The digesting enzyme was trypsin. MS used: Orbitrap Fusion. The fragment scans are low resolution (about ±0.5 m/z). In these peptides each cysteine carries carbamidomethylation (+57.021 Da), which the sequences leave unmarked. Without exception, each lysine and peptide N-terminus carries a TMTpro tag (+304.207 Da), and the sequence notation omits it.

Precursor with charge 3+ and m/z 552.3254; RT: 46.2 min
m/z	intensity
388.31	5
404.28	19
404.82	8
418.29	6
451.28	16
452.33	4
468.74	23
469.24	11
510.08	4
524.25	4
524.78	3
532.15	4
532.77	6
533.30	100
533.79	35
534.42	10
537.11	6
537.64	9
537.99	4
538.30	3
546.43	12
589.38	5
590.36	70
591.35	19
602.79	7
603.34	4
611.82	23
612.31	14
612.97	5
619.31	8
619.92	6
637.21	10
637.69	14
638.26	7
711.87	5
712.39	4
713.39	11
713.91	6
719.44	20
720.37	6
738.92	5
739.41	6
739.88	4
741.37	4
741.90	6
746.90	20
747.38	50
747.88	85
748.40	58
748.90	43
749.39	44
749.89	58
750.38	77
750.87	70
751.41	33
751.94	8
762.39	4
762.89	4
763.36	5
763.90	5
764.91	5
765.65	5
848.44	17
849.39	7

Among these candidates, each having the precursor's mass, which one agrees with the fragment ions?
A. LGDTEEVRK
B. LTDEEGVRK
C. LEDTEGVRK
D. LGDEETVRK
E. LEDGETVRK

D
Matches among the b and y ions: 6 for A, 5 for B, 5 for C, 10 for D and 8 for E.

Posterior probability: 0.98
Explained peaks: y4^2+ = 404.28; b1 = 418.29; y1 = 451.28; y1 iso1 = 452.33; y5^2+ = 468.74; y6^2+ = 533.30; precursor-18^3+ = 546.43; b3 = 590.36; b3 iso1 = 591.35; y8^2+ = 619.31; b4 = 719.44; b4 iso1 = 720.37; b5 = 848.44; b5 iso1 = 849.39